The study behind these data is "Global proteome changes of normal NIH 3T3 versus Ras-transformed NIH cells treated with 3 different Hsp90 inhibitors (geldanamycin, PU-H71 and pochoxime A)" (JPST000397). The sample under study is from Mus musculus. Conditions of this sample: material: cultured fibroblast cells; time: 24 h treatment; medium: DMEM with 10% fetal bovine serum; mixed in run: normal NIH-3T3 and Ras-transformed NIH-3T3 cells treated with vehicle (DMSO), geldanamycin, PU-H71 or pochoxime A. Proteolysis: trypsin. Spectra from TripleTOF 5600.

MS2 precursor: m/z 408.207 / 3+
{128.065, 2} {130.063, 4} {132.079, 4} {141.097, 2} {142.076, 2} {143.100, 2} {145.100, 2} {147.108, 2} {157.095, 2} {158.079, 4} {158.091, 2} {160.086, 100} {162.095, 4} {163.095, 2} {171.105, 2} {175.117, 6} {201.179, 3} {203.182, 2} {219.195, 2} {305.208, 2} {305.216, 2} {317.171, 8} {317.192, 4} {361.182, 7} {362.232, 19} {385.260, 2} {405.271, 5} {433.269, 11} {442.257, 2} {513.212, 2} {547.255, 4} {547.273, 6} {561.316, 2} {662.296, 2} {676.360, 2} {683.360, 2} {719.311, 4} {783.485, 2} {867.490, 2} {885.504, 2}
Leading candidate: [iTRAQ8plex]-GAAGDWGER [0.99]
Modifications: an iTRAQ 8-plex tag on the N-terminus
Chemical formula: C45[13C]7H79N16[15N]O17
Intensity explained: 25%
Backbone bonds with an ion: 7 of 8
Protein's organism: Mus musculus
Measured neutral mass: 1221.599 Da
Stretches of unproven order: G7-E8
Assigned peaks: y1 at 175.117 | y3 at 361.182 | y4 at 547.255 | y5 at 662.296 | y6 at 719.311 | b1 at 362.232 | b2 at 433.269 | b5 at 676.360 | y1-NH3 at 158.091 | a2 at 405.271